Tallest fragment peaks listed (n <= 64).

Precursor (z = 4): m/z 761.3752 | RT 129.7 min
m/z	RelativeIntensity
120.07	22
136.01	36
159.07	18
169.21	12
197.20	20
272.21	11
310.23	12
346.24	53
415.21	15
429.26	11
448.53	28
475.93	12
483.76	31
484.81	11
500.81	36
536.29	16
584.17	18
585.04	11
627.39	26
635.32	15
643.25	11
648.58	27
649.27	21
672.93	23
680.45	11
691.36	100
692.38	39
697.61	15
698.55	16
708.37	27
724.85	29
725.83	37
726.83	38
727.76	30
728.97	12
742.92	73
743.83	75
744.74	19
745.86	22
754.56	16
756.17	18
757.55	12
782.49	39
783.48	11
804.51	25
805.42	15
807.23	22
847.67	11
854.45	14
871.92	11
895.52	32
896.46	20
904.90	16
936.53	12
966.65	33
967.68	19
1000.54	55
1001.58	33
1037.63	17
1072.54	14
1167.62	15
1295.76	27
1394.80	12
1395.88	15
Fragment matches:
m/z 120.07: imm F
m/z 136.01: imm Y
m/z 159.07: imm W
m/z 346.24: y6^2
m/z 448.53: b6^2
m/z 483.76: b7^2
m/z 500.81: y9^2
m/z 584.17: b9^2
m/z 635.32: b4
m/z 648.58: b10^2
m/z 691.36: y6
m/z 692.38: y6 iso1
m/z 754.56: b12^2 or a5
m/z 782.49: b5
m/z 783.48: b5 iso1
m/z 804.51: y7
m/z 805.42: y7 iso1
m/z 847.67: b13^2
m/z 895.52: b6
m/z 896.46: b6 iso1
m/z 904.90: b14^2
m/z 966.65: b7
m/z 967.68: b7 iso1
m/z 1000.54: y9
m/z 1001.58: y9 iso1
m/z 1037.63: b8
m/z 1295.76: b10
m/z 1394.80: b11
What it could be:
#1 RWEYFIAAEEVIWDYAPVIPANM[Oxidation]DK	0.99
Modified residues: oxidation on M23 | Calculated monoisotopic mass: 3041.4633 Da | Backbone bonds with an ion: 13 of 24 | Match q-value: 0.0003 | Organism: Homo sapiens | Measured neutral mass: 3041.472 Da | Order not shown by the fragments: R1-Y4, I12-W13, Y15-A16, P17-V18, P20-K25

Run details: In terms of species, the sample is from Homo sapiens. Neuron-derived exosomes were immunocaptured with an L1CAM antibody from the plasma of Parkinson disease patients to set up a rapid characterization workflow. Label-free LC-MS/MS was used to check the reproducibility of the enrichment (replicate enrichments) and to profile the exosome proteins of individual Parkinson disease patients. Plasma was cleared by centrifugation and L1CAM/CD171 exosomes were captured on antibody-coated ELISA plates. Exosomes were lysed in SDS, reduced, alkylated and digested with Trypsin/Lys-C on S-trap micro filters. Easy-nLC 1000 with a 50 cm C18 EASY-Spray column and an Orbitrap Fusion, label-free. Conditions of this sample: material: neuron-derived exosomes from blood plasma; clinical group: Parkinson disease; extract: L1CAM immunocapture, S-trap tryptic digest. The proteins were cleaved with trypsin. Acquisition: HCD on Orbitrap Fusion. Low-resolution MS/MS; allow 0.5 m/z on fragment masses.